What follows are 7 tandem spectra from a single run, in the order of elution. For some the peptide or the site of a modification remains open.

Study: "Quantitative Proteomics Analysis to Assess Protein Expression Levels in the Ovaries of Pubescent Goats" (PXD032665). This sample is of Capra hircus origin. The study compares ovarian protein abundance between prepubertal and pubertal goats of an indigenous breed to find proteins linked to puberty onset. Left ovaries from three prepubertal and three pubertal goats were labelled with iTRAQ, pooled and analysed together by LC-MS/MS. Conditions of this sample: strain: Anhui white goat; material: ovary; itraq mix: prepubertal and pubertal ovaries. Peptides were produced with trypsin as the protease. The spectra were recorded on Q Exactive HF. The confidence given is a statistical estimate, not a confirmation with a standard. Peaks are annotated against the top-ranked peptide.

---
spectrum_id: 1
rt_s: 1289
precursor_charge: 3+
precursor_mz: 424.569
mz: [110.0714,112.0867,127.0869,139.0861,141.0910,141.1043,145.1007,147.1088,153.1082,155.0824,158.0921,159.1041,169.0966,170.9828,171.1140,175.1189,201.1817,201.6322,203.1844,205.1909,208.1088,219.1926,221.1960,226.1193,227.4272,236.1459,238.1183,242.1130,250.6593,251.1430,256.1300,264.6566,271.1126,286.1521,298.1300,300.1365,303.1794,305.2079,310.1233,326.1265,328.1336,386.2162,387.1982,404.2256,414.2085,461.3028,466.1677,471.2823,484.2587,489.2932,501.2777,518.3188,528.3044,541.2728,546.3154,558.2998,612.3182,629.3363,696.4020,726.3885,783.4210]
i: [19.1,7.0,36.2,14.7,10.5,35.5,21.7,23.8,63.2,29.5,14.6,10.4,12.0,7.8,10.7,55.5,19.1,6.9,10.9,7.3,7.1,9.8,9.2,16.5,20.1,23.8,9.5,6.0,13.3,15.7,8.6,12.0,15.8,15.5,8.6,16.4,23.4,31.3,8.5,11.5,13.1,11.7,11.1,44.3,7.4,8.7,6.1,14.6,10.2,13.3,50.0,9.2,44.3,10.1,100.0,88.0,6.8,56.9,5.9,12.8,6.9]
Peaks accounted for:
175.1189  y(1) +R
303.1794  y(3) +GA
404.2256  y(4) +T
501.2777  y(5) +P
251.1430  y(5)^2
558.2998  y(6) +G
629.3363  y(7) +A
726.3885  y(8) +P
489.2932  b(2) +[+304.2054]-PS
546.3154  b(3) +G
158.0921  y(1)-NH3
286.1521  y(3)-NH3
386.2162  y(4)-H2O
387.1982  y(4)-NH3
541.2728  y(6)-NH3
471.2823  b(2)-H2O
528.3044  b(3)-H2O
696.4020  b(5)-H2O
461.3028  a(2)
518.3188  a(3)
127.0869  internal GP-CO
155.0824  internal GP
169.0966  internal PA
226.1193  internal GPA
238.1183  internal GPT-H2O
242.1130  internal SGP
256.1300  internal GPT
112.0867  R-NH3 immonium
Hits:
1) [+304.2054]-PSGPAGPTGAR [0.99]
Elemental formula: C47[13C]7H90N17[15N]O17; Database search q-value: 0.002

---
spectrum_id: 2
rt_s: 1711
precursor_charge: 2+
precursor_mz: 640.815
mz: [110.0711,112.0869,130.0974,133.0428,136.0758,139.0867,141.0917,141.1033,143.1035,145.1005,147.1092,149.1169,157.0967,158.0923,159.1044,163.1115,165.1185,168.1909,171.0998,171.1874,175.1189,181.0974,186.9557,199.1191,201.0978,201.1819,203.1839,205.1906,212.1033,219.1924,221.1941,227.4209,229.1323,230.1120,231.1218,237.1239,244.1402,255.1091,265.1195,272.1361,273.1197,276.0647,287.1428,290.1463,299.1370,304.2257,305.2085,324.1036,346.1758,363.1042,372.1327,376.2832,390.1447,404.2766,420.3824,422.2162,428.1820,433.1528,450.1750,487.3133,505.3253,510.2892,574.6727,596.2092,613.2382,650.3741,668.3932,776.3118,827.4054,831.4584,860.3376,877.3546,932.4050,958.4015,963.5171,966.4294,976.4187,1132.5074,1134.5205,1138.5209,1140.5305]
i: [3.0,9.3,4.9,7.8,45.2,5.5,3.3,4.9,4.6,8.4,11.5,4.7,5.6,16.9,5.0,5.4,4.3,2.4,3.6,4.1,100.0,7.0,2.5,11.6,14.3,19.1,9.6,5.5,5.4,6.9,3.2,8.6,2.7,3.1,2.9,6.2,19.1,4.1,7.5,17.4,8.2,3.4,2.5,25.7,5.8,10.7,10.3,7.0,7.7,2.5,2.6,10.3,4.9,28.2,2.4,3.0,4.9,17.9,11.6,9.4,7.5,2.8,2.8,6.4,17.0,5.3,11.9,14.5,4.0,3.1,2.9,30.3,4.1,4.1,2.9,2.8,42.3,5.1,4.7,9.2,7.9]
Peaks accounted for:
175.1189  y(1) +R
290.1463  y(2) +N[+0.9840]
450.1750  y(3) +C[+57.0215]
613.2382  y(4) +Y
776.3118  y(5) +Y
877.3546  y(6) +T
404.2766  b(1) +[+304.2054]-V
505.3253  b(2) +T
668.3932  b(3) +Y
831.4584  b(4) +Y
158.0923  y(1)-NH3
272.1361  y(2)-H2O
273.1197  y(2)-NH3
433.1528  y(3)-NH3
596.2092  y(4)-NH3
860.3376  y(6)-NH3
487.3133  b(2)-H2O
650.3741  b(3)-H2O
376.2832  a(1)
237.1239  internal TY-CO
265.1195  internal TY
276.0647  internal C[+57.0215]N[+0.9840]
324.1036  internal YC[+57.0215]
428.1820  internal TYY
112.0869  R-NH3 immonium
133.0428  C(cam) immonium
136.0758  Y immonium
Hits:
1) [+304.2054]-VTYYC[+57.0215]N[+0.9840]R [0.99]
Elemental formula: C49[13C]7H85N14[15N]O17S; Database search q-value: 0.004

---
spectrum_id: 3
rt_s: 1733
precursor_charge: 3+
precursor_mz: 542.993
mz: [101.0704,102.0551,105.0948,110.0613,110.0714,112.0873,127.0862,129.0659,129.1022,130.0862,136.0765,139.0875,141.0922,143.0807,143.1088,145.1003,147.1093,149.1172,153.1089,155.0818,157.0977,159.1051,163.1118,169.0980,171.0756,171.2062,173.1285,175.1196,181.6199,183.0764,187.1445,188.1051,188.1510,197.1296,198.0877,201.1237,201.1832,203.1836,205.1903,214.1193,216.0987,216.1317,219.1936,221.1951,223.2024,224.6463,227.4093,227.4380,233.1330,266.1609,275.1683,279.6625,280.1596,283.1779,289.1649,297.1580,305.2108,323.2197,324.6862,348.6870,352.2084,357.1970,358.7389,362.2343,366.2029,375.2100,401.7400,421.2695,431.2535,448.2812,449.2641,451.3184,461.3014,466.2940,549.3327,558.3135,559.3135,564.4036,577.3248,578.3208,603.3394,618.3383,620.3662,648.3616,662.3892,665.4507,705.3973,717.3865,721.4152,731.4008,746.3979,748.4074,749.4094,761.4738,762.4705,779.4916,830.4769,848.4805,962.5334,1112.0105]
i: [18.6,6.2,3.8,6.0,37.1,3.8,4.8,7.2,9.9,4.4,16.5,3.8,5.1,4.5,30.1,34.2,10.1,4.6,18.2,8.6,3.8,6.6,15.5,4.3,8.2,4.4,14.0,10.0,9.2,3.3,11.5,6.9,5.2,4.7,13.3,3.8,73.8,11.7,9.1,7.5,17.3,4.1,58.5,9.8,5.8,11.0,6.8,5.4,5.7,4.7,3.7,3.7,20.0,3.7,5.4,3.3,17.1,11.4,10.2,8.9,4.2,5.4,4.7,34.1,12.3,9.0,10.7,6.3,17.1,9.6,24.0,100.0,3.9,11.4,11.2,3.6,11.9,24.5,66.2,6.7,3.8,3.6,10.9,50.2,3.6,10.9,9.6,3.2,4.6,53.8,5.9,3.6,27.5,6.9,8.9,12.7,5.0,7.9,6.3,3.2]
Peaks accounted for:
451.3184  y(1) +K[+304.2054]
564.4036  y(2) +L
665.4507  y(3) +T
779.4916  y(4) +N
362.2343  b(1) +[+304.2054]-G
449.2641  b(2) +S
577.3248  b(3) +Q
648.3616  b(4) +A
749.4094  b(5) +T
848.4805  b(6) +V
762.4705  y(4)-NH3
431.2535  b(2)-H2O
559.3135  b(3)-H2O
731.4008  b(5)-H2O
421.2695  a(2)
549.3327  a(3)
620.3662  a(4)
721.4152  a(5)
101.0704  Q immonium
305.2108  cleaved tag
Hits:
1) [+304.2054]-GSQATVNTLK[+304.2054] [0.75]

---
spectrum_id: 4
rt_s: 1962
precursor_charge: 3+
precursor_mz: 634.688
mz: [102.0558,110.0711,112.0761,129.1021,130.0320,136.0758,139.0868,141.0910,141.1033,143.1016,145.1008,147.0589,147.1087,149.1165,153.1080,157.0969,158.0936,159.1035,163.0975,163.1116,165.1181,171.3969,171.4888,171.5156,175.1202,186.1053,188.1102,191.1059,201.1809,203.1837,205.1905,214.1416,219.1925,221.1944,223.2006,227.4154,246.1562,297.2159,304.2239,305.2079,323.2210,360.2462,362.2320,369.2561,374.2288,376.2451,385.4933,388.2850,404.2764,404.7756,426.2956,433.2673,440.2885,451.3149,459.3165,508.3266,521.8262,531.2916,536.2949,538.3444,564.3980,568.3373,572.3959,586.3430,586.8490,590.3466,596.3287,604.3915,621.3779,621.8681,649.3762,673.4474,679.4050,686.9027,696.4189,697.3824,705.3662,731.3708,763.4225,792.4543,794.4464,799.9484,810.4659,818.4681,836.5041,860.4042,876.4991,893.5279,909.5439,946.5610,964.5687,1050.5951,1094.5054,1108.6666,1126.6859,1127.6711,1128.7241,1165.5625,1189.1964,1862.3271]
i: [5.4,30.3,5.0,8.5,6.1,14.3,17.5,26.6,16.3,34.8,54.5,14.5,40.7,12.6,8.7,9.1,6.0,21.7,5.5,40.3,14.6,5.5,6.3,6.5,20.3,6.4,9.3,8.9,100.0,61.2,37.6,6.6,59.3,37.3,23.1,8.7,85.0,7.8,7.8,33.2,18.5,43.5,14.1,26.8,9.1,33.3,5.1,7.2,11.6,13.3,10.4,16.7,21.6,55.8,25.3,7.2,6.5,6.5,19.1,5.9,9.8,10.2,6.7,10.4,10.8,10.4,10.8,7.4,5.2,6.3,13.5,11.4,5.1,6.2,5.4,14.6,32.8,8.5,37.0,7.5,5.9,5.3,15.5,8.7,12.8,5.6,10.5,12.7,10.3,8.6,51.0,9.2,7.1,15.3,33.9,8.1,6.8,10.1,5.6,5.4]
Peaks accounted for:
175.1202  y(1) +R
246.1562  y(2) +A
531.2916  y(5) +LGD
731.3708  y(7) +AE
860.4042  y(8) +E
1094.5054  y(10) +AY
1165.5625  y(11) +A
369.2561  b(1)^2 +[+304.2054]-K[+304.2054]
404.7756  b(2)^2 +A
440.2885  b(3)^2 +A
521.8262  b(4)^2 +Y
586.3430  b(5)^2 +E
621.8681  b(6)^2 +A
158.0936  y(1)-NH3
102.0558  E immonium
136.0758  Y immonium
586.8490  b(5)^2 iso1
Hits:
1) [+304.2054]-K[+304.2054]AAYEAELGDAR [0.90]
Elemental formula: C69[13C]14H136N22[15N]2O26; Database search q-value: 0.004

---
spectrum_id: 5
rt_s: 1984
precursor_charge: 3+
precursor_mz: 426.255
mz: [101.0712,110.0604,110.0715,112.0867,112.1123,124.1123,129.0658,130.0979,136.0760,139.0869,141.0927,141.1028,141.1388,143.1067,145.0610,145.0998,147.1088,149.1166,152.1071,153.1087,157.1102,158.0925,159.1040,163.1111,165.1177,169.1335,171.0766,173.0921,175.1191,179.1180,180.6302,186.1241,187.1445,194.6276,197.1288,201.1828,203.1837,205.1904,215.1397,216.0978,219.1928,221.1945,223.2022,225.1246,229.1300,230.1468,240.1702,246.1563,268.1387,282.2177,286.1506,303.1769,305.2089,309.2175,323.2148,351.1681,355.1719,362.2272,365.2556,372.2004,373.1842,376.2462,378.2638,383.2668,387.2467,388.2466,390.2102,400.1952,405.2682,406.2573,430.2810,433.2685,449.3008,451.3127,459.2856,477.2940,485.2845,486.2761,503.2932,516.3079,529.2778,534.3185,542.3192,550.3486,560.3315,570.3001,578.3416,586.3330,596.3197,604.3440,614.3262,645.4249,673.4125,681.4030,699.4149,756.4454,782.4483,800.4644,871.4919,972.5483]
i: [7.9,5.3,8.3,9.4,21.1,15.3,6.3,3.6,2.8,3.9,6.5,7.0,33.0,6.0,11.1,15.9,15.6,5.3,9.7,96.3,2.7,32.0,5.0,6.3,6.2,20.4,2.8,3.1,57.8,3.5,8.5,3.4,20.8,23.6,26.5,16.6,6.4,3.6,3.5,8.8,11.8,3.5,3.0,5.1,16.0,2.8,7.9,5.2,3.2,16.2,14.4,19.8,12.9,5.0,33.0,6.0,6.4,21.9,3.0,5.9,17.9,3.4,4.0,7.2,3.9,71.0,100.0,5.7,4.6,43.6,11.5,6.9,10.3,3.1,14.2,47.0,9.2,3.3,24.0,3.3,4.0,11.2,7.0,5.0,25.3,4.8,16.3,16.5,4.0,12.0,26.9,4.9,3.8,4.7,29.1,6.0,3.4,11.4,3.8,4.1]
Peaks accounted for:
175.1191  y(1) +R
246.1563  y(2) +A
303.1769  y(3) +G
390.2102  y(4) +S
503.2932  y(5) +I
586.3330  y(6) +T[-18.0106]
699.4149  y(7) +L
800.4644  y(8) +T
871.4919  y(9) +A
406.2573  b(1) +[+304.2054]-T
477.2940  b(2) +A
578.3416  b(3) +T
157.1102  y(1)-H2O
158.0925  y(1)-NH3
229.1300  y(2)-NH3
286.1506  y(3)-NH3
372.2004  y(4)-H2O
373.1842  y(4)-NH3
485.2845  y(5)-H2O
681.4030  y(7)-H2O
782.4483  y(8)-H2O
459.2856  b(2)-H2O
560.3315  b(3)-H2O
673.4125  b(4)-H2O
756.4454  b(5)-H2O
378.2638  a(1)
449.3008  a(2)
550.3486  a(3)
101.0712  internal GA-CO
129.0658  internal GA
145.0610  internal SG
169.1335  internal LT[-18.0106]-CO
173.0921  internal AT
179.1180  internal LT[-18.0106]-H2O
187.1445  internal TL-CO
197.1288  internal LT[-18.0106]
215.1397  internal TL
216.0978  internal SGA
112.0867  R-NH3 immonium
Hits:
1) [+304.2054]-TATLT[-18.0106]ISGAR [0.85]
Elemental formula: C48[13C]7H97N16[15N]O17; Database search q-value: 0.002

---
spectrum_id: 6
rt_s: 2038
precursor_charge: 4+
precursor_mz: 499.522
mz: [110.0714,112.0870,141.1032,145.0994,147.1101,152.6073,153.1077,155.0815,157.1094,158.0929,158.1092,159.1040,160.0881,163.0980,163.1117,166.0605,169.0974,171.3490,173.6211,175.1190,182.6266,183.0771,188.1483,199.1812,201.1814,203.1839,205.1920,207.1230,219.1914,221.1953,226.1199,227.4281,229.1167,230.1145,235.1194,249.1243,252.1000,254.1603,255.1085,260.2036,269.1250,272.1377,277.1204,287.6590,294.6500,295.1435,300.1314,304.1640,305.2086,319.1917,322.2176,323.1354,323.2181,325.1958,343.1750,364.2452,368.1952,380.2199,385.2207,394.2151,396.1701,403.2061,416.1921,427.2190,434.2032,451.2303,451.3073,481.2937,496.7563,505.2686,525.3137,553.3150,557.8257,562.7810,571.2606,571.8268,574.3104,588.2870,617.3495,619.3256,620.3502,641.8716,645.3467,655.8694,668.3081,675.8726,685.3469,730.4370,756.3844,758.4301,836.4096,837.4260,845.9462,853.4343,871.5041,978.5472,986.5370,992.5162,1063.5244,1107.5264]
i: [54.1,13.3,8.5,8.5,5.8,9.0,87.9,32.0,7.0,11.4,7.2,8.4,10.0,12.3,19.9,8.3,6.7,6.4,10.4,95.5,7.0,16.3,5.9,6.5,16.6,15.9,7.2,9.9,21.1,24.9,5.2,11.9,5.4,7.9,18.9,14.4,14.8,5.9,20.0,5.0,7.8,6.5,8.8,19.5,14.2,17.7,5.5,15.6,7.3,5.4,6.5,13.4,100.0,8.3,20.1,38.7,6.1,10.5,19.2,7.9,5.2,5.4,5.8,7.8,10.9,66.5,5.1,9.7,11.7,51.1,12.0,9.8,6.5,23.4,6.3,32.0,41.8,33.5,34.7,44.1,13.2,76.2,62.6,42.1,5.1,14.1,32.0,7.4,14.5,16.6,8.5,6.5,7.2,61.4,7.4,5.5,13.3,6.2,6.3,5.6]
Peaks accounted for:
175.1190  y(1) +R
304.1640  y(2) +E
451.2303  y(3) +F
226.1199  y(3)^2
588.2870  y(4) +H
294.6500  y(4)^2
685.3469  y(5) +P
343.1750  y(5)^2
229.1167  y(5)^3
756.3844  y(6) +A
853.4343  y(7) +P
427.2190  y(7)^2
505.2686  y(8)^2 +R
562.7810  y(9)^2 +D
619.3256  y(10)^2 +I
675.8726  y(11)^2 +L
574.3104  b(3) +[+304.2054]-Q[-17.0265]AS
645.3467  b(4) +A
758.4301  b(5) +L
871.5041  b(6) +I
986.5370  b(7) +D
571.8268  b(8)^2 +R
620.3502  b(9)^2 +P
655.8694  b(10)^2 +A
157.1094  y(1)-H2O
158.0929  y(1)-NH3
434.2032  y(3)-NH3
571.2606  y(4)-NH3
668.3081  y(5)-NH3
836.4096  y(7)-NH3
992.5162  y(8)-NH3
496.7563  y(8)-NH3^2
1107.5264  y(9)-NH3
730.4370  a(5)
141.1032  internal PA-CO
169.0974  internal PA
207.1230  internal PH-CO
230.1145  internal ASA
235.1194  internal PH
249.1243  internal FE-CO
254.1603  internal RP
272.1377  internal DR
277.1204  internal FE
325.1958  internal RPA
385.2207  internal IDR
403.2061  internal PAPH
110.0714  H immonium
112.0870  R-NH3 immonium
Hits:
1) [+304.2054]-Q[-17.0265]ASALIDRPAPHFER [0.70]

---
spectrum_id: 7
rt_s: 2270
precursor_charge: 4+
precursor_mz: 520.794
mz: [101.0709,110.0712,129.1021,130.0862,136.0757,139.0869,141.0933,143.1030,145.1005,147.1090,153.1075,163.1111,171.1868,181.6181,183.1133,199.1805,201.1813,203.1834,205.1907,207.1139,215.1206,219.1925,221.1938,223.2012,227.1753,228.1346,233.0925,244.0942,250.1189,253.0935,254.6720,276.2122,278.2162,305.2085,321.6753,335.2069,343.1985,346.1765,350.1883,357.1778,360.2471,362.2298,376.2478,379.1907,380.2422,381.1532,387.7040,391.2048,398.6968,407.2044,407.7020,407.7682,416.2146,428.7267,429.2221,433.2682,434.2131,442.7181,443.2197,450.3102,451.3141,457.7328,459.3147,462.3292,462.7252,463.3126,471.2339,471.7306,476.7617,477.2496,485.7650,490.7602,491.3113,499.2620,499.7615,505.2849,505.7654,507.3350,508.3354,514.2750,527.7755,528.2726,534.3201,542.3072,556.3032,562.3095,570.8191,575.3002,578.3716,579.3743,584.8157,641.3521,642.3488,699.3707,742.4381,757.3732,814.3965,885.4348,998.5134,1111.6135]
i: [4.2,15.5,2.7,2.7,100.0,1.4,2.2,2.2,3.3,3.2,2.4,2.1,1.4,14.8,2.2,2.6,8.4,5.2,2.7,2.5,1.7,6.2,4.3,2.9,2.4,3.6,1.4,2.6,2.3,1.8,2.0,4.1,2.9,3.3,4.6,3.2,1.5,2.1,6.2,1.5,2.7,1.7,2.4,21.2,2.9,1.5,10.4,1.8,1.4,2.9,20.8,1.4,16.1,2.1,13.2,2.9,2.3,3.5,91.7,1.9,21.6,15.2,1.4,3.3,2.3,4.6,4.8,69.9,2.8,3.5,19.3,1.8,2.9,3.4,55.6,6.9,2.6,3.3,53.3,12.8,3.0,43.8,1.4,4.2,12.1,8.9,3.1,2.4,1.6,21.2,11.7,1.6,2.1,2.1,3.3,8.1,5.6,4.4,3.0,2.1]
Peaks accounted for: none
Hits: unidentified